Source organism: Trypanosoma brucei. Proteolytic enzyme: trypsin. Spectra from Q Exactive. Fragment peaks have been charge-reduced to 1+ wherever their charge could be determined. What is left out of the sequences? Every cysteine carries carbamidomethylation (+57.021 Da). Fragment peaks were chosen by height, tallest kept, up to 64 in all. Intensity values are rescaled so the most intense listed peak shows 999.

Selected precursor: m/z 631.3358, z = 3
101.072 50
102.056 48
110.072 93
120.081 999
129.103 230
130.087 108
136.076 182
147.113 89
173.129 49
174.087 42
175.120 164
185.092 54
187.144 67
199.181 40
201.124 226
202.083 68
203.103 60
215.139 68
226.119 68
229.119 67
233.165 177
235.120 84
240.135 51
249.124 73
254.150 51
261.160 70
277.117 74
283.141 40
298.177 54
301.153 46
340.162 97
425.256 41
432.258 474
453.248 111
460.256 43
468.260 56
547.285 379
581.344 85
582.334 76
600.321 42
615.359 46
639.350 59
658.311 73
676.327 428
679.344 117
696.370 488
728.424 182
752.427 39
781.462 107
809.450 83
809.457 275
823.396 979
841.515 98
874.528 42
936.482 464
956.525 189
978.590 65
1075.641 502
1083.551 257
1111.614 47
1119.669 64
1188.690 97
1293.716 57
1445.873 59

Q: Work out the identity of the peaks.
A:
m/z 175.120: y1 +R
m/z 432.258: y4 +GTV
m/z 547.285: y5 +D
m/z 676.327: y6 +E
m/z 823.396: y7 +F
m/z 936.482: y8 +I
m/z 1083.551: y9 +F
m/z 229.119: b2 +DI
m/z 696.370: b6
m/z 809.450: b7 +I
m/z 956.525: b8 +F
m/z 658.311: y6-H2O
m/z 679.344: b6-NH3
m/z 201.124: a2
m/z 781.462: a7
m/z 226.119: int(PQ)
m/z 233.165: int(IF-CO)
m/z 249.124: int(FE-CO)
m/z 261.160: int(IF)
m/z 277.117: int(FE)
m/z 340.162: int(PQN)
m/z 453.248: int(PQNI)
m/z 468.260: int(KPQN)
m/z 101.072: imm(Q)
m/z 102.056: imm(E)
m/z 120.081: imm(F)

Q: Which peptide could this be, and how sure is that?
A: DIKPQNIFIFEDGTVR (very high, 99%)

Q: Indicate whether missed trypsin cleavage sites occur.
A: No site was missed.

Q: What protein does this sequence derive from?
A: non-specific serine/threonine protein kinase (25N14.205, Q586J4), residues 152 to 167.